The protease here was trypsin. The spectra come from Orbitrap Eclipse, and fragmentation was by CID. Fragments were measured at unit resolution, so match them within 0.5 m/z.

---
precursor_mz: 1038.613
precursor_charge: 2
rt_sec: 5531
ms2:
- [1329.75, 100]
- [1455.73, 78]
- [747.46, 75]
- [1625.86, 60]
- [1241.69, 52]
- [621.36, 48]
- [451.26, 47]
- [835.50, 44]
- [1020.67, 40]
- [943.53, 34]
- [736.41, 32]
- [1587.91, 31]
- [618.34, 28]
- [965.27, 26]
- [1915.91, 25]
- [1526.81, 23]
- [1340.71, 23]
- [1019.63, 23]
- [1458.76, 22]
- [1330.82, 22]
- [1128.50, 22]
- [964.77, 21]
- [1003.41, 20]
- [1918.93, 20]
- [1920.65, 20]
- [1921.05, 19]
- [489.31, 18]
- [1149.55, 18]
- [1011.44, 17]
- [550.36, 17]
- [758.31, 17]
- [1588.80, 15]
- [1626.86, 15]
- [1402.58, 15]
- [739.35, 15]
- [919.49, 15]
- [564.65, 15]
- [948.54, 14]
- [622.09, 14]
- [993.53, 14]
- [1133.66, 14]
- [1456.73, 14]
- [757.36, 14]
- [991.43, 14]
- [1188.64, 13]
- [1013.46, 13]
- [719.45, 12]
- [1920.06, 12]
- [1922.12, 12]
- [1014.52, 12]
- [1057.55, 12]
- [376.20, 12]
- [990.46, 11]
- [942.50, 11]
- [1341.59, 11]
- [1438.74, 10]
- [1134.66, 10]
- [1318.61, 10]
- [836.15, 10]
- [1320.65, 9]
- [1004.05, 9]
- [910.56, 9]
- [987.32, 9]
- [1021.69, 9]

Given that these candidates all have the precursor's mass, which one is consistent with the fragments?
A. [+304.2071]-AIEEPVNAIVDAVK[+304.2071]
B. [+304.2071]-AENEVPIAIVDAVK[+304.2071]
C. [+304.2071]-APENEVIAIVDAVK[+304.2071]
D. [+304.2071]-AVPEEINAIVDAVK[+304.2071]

Choice A ([+304.2071]-AIEEPVNAIVDAVK[+304.2071]). Matched fragment ions of the b and y series: 23 for A, 15 for B, 15 for C and 17 for D.

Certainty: near certain
Peaks accounted for: 451.26 [y1], 550.36 [y2], 621.36 [y3], 736.41 [y4], 835.50 [y5], 948.54 [y6], 1019.63 [y7], 1133.66 [y8], 1329.75 [y10], 1458.76 [y11], 1587.91 [y12], 376.20 [b1], 489.31 [b2], 618.34 [b3], 747.46 [b4], 943.53 [b6], 1057.55 [b7], 1128.50 [b8], 1241.69 [b9], 1340.71 [b10], 1455.73 [b11], 1526.81 [b12], 1625.86 [b13], 1438.74 [b11-NH3], 719.45 [a4 or y4-NH3], 1134.66 [y8 13C], 1330.82 [y10 13C], 1341.59 [b10 13C], 1456.73 [b11 13C], 1588.80 [y12 13C], 1626.86 [b13 13C]